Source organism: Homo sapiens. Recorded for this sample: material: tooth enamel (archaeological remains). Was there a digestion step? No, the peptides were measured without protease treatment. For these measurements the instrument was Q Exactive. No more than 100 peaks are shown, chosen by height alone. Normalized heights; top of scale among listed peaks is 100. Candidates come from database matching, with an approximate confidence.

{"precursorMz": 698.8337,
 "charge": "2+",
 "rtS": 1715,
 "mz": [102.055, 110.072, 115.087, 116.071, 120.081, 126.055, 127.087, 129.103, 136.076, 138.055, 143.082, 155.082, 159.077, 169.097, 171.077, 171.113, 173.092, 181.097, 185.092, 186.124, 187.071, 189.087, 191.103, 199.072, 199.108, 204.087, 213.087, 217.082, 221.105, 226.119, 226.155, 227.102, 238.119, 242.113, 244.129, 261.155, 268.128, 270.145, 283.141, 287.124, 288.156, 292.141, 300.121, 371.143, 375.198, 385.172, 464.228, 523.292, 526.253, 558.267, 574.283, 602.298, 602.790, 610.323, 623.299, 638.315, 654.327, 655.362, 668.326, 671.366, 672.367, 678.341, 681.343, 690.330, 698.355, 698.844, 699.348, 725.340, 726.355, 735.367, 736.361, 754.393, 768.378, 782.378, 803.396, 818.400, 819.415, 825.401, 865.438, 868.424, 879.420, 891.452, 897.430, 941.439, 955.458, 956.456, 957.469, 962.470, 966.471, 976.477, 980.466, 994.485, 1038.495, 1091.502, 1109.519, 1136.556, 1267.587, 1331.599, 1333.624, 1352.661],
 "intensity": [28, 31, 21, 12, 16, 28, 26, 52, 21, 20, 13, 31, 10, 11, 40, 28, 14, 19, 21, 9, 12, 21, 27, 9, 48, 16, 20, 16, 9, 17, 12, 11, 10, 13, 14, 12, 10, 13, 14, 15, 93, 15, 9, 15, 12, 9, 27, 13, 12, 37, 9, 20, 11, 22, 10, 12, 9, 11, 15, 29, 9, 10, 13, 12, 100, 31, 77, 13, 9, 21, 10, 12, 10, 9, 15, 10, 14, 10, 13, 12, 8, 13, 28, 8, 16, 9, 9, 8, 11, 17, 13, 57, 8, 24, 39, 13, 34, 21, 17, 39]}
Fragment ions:
191.103,y2 +TA
288.156,y3 +P
213.087,b2 +DP
638.315,b6
725.340,b7 +S
879.420,b9 +PG
980.466,b10 +T
1109.519,b11 +E
173.092,y2-18
270.145,y3-18
1091.502,b11-18
185.092,a2
610.323,a6
102.055,E immonium
Ranking:
  DPPKAESPGTEPTA, 99%
PTMs: none; Theoretical neutral mass: 1395.6518 Da; Precursor mass error: +0.8 ppm; Bonds covered: 7 of 13; Measured neutral mass: 1395.653 Da; Residues whose order the peaks leave open: D1-P2, P3-E6, P8-G9, T13-A14